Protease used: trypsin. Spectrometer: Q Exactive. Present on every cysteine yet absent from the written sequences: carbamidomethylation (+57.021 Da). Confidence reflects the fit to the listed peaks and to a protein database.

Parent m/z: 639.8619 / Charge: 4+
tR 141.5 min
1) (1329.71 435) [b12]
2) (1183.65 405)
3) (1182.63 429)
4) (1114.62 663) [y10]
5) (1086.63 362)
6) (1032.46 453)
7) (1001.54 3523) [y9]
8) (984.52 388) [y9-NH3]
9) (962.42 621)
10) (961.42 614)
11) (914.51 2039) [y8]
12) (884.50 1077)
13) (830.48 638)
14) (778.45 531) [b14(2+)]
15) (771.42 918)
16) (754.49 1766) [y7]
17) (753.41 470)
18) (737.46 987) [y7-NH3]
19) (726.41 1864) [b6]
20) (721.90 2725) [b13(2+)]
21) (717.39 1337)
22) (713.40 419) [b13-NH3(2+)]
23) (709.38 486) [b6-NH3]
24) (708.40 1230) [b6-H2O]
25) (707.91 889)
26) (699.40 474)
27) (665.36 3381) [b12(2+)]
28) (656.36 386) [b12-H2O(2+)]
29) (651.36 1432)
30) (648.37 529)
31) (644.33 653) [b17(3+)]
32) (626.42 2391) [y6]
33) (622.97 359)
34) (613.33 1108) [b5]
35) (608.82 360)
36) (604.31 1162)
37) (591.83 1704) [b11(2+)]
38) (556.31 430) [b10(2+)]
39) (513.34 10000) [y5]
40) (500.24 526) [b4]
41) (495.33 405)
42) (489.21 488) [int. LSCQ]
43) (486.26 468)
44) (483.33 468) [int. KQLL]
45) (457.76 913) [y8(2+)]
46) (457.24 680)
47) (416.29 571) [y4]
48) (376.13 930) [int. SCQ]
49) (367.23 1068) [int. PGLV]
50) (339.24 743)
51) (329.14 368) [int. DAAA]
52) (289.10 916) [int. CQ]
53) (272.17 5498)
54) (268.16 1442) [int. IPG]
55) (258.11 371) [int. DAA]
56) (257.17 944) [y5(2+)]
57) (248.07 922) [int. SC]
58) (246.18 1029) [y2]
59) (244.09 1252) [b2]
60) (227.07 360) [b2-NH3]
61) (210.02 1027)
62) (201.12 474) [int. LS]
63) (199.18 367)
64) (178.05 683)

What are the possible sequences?
  DQKQLLKDAAAFLLSCQIPGLVK (0.99)

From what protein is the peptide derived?
Clustered mitochondria protein homolog (CLUH, O75153, Homo sapiens), residues 738 to 760 (other genes whose proteins hold it: 1).

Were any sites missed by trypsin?
The chain stayed uncut after K3 and K7, which makes 2.

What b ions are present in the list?
b2, b4, b5, b6, b10, b11, b12, b13, b14 and b17.

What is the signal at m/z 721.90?
m/z 721.90: b13(2+), the first 13 residues (DQKQLLKDAAAFL), charge 2+.